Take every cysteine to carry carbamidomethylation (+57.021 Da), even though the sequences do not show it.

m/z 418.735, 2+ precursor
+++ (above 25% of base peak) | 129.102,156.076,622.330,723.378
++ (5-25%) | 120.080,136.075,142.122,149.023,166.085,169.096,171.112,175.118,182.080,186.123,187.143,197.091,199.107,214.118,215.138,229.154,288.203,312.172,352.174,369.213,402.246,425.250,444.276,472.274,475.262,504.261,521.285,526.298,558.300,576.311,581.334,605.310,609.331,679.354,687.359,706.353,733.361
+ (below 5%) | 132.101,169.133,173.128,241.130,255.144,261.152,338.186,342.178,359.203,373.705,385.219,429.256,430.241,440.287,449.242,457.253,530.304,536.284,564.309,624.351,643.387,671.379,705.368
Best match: ITTRAQF
Certainty: very high, 99%
PTMs: none
Formula: C37H61N11O11
Share of listed intensity explained: 42%
Cleavages seen: 4 of 6
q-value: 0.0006
Observed mass: 835.455 Da
Stretches of unproven order: R4-Q6
Ion assignments:
| m/z | ion |
|---|---|
| 166.085 | y1 |
| 521.285 | y4 |
| 622.330 | y5 |
| 723.378 | y6 |
| 215.138 | b2 |
| 671.379 | b6 |
| 504.261 | y4-NH3 |
| 605.310 | y5-NH3 |
| 705.368 | y6-H2O |
| 706.353 | y6-NH3 |
| 526.298 | b5-NH3 |
| 187.143 | a2 |
| 643.387 | a6 |
| 359.203 | int(TTR) |
| 430.241 | int(TTRA) |
| 457.253 | int(TRAQ) |
| 120.080 | Imm-F |

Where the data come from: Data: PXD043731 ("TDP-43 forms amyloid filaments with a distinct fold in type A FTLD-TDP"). The sample originates from Homo sapiens. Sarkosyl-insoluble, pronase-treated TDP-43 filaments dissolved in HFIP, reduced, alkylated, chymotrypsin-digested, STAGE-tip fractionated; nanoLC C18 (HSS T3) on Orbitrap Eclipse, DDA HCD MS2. Digest: chymotrypsin. MS/MS on Orbitrap Eclipse, fragmentation by HCD.